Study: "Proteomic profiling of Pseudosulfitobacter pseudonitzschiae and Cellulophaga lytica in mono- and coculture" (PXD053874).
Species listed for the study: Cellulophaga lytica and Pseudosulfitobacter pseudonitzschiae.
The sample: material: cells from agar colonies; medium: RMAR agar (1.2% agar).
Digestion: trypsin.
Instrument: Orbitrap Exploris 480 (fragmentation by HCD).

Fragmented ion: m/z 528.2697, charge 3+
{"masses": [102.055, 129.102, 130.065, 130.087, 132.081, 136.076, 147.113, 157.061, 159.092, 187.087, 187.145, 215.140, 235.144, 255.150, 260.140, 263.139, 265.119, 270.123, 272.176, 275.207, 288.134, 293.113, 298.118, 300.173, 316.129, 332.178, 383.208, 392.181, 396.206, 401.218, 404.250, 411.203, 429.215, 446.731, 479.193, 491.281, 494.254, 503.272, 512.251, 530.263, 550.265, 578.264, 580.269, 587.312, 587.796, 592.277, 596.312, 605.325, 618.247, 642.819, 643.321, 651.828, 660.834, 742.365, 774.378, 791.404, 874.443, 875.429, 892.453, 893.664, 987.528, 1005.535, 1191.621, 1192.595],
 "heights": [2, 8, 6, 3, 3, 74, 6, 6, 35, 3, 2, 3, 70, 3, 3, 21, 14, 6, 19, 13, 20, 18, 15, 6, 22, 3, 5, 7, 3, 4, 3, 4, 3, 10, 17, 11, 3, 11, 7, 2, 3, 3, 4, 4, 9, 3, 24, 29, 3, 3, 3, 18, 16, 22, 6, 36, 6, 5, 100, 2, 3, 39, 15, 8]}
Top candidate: VYEWITWNSEKK, confident
Modifications: none
Precursor error: +2.9 ppm
Intensity explained: 93%
Bond coverage: 11 of 11
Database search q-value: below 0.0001
From protein: Small ribosomal subunit protein uS4 (rpsD, F0RF17)
Location: 162-173
Observed mass: 1581.787 Da
Order not fixed by the main ion series: none
Fragment annotation: [(147.113, "y1"), (275.207, "y2"), (404.250, "y3"), (491.281, "y4"), (605.325, "y5"), (791.404, "y6"), (396.206, "y6++"), (892.453, "y7"), (446.731, "y7++"), (1005.535, "y8"), (503.272, "y8++"), (1191.621, "y9"), (596.312, "y9++"), (660.834, "y10++"), (742.365, "y11++"), (263.139, "b2"), (392.181, "b3"), (578.264, "b4"), (129.102, "y1-H2O"), (130.087, "y1-NH3"), (587.312, "y5-H2O"), (874.443, "y7-H2O"), (875.429, "y7-NH3"), (987.528, "y8-H2O"), (587.796, "y9-NH3++"), (651.828, "y10-H2O++"), (774.378, "b6-H2O"), (235.144, "a2"), (550.265, "a4"), (187.145, "int(IT-CO)"), (215.140, "int(IT)"), (260.140, "int(TW-CO)"), (265.119, "int(YE-CO)"), (270.123, "int(TW-H2O)"), (272.176, "int(WI-CO)"), (288.134, "int(TW)"), (293.113, "int(YE)"), (298.118, "int(EW-H2O)"), (300.173, "int(WI)"), (316.129, "int(EW)"), (383.208, "int(WIT-H2O)"), (401.218, "int(WIT)"), (411.203, "int(EWI-H2O)"), (429.215, "int(EWI)"), (479.193, "int(YEW)"), (530.263, "int(EWIT)"), (592.277, "int(YEWI)"), (102.055, "immonium E"), (136.076, "immonium Y"), (159.092, "immonium W")]